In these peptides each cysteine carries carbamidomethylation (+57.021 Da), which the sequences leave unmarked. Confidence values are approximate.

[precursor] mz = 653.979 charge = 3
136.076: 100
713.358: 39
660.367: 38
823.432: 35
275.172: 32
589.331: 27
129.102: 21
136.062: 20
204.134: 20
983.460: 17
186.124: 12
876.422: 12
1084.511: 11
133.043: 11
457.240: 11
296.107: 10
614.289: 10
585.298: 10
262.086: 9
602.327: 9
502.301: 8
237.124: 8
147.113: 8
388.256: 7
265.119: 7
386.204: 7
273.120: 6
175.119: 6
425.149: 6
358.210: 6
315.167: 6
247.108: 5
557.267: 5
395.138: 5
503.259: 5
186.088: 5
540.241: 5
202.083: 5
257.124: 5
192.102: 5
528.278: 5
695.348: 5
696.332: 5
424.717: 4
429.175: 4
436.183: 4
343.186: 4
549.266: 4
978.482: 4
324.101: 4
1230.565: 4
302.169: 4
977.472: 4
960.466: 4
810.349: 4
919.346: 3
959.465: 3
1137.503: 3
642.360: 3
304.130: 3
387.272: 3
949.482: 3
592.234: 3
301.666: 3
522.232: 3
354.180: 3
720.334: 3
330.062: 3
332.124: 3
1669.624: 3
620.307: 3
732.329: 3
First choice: VGKGDAGQYTCYASNIAGK
Estimated confidence: 99%
Mods: only the fixed ones
Molecular formula: C83H130N24O29S
Theoretical neutral mass: 1958.9156 Da
Share of listed intensity explained: 79%
Protein: Titin (TTN, Q8WZ42)
Protein positions: 8201-8219
Taxon: Homo sapiens
Measured neutral mass: 1958.915 Da
Residues the ladder does not order: V1-D5
Marked peaks: a2 at 129.102, imm(C(cam)) at 133.043, imm(Y) at 136.076, y1 at 147.113, internal GQ at 186.088, y2-H2O at 186.124, internal SN at 202.083, y2 at 204.134, internal YT-CO at 237.124, internal YT-H2O at 247.108, internal AGQ at 257.124, internal TC at 262.086, internal YT at 265.119, internal ASN at 273.120, y3 at 275.172, internal CY-CO at 296.107, internal SNI at 315.167, internal CY at 324.101, internal ASNI at 386.204, y4 at 388.256, internal CYA at 395.138, internal YTC at 425.149, internal YASN at 436.183, b5 at 457.240, y5 at 502.301, b6 at 528.278, b7 at 585.298, y6 at 589.331, y7-H2O at 642.360, y7 at 660.367, b8-H2O at 695.348, b8-NH3 at 696.332, b8 at 713.358, y8 at 823.432, b9 at 876.422, b10-H2O at 959.465, b10-H2O 13C at 960.466, b10 at 977.472, b10 13C at 978.482, y9 at 983.460, y10 at 1084.511, b11 at 1137.503

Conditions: Derived from Homo sapiens. Experimental condition: clinical group: histologically normal; time: fetal; material: heart; extract: basic reversed-phase peptide fractionation; method: basic reversed-phase fractionation, LTQ Orbitrap Elite; fraction: 19. Proteolytic enzyme: trypsin. Fragmented by HCD.